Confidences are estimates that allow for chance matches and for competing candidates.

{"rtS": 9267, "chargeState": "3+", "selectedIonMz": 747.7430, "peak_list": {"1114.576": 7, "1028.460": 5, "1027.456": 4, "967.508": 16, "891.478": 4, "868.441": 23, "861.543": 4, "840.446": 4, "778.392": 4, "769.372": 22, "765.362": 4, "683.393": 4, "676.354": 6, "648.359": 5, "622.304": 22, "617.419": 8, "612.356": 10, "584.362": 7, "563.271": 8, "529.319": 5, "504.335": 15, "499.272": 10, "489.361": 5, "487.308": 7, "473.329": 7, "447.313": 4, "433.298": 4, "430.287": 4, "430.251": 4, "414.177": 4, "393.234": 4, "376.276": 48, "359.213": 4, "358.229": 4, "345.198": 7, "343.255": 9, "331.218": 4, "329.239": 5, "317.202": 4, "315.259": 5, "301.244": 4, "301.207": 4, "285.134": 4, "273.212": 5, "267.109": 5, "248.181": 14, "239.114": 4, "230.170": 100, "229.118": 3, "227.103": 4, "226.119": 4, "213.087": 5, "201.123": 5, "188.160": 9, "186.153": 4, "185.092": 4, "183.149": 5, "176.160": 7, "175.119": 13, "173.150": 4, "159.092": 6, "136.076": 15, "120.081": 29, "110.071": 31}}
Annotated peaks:
376.276 y1 +K(+229.16)
504.335 y2 +Q
617.419 y3 +L
861.543 y5 +ML
393.234 b1 +(+229.16)-Y
622.304 b3 +ND
769.372 b4 +F
868.441 b5 +V
967.508 b6 +V
1114.576 b7 +F
487.308 y2-NH3
840.446 a5
239.114 int(HE-CO)
267.109 int(HE)
285.134 int(FH)
414.177 int(FHE)
110.071 imm. H
120.081 imm. F
136.076 imm. Y
230.170 intact tag
Match: (+229.16)-YNDFVVFHEMLLQK(+229.16) - 99%
Mods: a TMT 6/10/11-plex tag on the N-terminus and a TMT 6/10/11-plex tag on K14
Share of listed intensity explained: 61%
Bond coverage: 10 of 13
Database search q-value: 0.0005
Observed mass: 2240.207 Da
Order taken from the database: N2-D3, H8-E9, M10-L11

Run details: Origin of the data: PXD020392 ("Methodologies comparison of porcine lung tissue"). Species sampled: Sus scrofa domesticus. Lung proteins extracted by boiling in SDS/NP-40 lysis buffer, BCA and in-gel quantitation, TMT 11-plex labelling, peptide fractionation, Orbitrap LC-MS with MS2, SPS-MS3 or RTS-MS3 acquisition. Experimental condition: material: lung tissue; tmt mix: control and hydrogen sulfide inhalation lung samples; fraction: fraction 4. Peptides were produced with trypsin as the protease. Mass spectrometer: Orbitrap Fusion Lumos. Fragmentation method: HCD.